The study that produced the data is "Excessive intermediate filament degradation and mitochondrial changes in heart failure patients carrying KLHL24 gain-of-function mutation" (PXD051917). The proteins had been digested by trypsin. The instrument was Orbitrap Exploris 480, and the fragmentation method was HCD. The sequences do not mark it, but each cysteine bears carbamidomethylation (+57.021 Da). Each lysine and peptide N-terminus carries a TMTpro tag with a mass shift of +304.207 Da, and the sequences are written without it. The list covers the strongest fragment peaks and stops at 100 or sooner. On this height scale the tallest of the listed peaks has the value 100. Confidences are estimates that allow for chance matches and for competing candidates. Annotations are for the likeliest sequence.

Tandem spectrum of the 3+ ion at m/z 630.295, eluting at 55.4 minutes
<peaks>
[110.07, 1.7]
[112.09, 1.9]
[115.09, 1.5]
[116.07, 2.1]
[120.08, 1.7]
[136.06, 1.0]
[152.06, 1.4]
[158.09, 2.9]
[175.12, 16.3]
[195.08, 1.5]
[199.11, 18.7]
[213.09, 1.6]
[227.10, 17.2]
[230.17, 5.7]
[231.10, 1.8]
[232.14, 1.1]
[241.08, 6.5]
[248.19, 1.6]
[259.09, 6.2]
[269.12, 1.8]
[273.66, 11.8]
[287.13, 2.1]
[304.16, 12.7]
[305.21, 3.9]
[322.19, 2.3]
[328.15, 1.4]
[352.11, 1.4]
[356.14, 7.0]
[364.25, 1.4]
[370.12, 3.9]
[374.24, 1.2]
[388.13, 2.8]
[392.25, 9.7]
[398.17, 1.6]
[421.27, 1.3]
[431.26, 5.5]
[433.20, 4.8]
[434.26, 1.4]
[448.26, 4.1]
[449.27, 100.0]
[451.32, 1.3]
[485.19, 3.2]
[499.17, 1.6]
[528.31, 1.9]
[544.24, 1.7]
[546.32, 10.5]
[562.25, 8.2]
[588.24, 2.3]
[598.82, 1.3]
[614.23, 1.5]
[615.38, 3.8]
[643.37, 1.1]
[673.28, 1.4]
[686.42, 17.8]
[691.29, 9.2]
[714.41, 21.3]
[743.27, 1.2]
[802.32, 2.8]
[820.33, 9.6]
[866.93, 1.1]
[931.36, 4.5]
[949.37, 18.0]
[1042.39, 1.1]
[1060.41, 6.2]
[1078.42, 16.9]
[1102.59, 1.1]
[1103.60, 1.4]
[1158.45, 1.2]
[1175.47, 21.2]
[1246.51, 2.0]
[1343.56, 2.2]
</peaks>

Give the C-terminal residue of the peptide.
R, arginine.

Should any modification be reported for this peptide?
No, there is none to report.

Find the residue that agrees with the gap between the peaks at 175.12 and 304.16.
For a gap of 129.04, the match is glutamate (E), with residue mass 129.04.

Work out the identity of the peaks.
175.12 y1, 304.16 y2, 433.20 y3, 562.25 y4, 691.29 y5, 820.33 y6, 949.37 y7, 1078.42 y8, 1175.47 y9, 588.24 y9(2+), 1246.51 y10, 1343.56 y11, 392.25 b1, 449.27 b2, 546.32 b3, 643.37 b4, 714.41 b5, 158.09 y1-NH3, 287.13 y2-NH3, 544.24 y4-H2O, 673.28 y5-H2O, 802.32 y6-H2O, 931.36 y7-H2O, 1060.41 y8-H2O, 1158.45 y9-NH3, 431.26 b2-H2O, 528.31 b3-H2O, 364.25 a1, 421.27 a2, 615.38 a4, 686.42 a5, 199.11 int(PE-CO), 227.10 int(PE), 231.10 int(EE-CO), 241.08 int(EE-H2O), 259.09 int(EE), 356.14 int(PEE), 370.12 int(EEE-H2O), 388.13 int(EEE), 485.19 int(PEEE), 614.23 int(PEEEE), 743.27 int(PEEEEE), 112.09 Imm-R-NH3, 305.21 intact tag

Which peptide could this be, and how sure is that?
SGPPAPEEEEEEER (firm, 99%)